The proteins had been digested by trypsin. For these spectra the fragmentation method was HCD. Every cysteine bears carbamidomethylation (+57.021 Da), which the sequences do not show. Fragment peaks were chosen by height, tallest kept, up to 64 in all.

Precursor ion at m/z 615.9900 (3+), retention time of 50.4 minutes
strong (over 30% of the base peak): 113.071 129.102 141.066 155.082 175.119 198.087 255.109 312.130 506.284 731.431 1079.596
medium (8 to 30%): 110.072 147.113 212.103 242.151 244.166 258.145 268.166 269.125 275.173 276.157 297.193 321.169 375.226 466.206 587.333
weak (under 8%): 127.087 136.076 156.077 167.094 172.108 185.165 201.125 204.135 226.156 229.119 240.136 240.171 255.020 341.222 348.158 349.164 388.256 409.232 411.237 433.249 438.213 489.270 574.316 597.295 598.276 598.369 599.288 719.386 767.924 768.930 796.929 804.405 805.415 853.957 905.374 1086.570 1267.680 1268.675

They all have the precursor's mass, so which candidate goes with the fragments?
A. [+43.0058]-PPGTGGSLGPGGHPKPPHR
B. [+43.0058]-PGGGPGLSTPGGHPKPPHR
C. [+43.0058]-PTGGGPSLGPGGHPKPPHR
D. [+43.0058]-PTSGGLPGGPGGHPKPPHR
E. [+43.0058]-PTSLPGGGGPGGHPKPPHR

[+43.0058]-PGGGPGLSTPGGHPKPPHR, listed as B.

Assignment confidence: almost certain, 99%
Assigned peaks: 175.12 is y1, 409.23 is y3, 506.28 is y4, 731.43 is y6, 1079.60 is y10, 719.39 is y14^2, 767.92 is y15^2, 141.07 is b1, 198.09 is b2, 255.11 is b3, 312.13 is b4, 466.21 is b6, 113.07 is a1, 438.21 is a6, 127.09 is int. GP-CO, 155.08 is int. GP, 201.13 is int. LS, 212.10 is int. GGP, 226.16 is int. PK, 240.14 is int. GLS-H2O, 258.15 is int. GLS, 268.17 is int. PGL, 269.13 is int. GGGP, 349.16 is int. PGGH, 110.07 is immonium H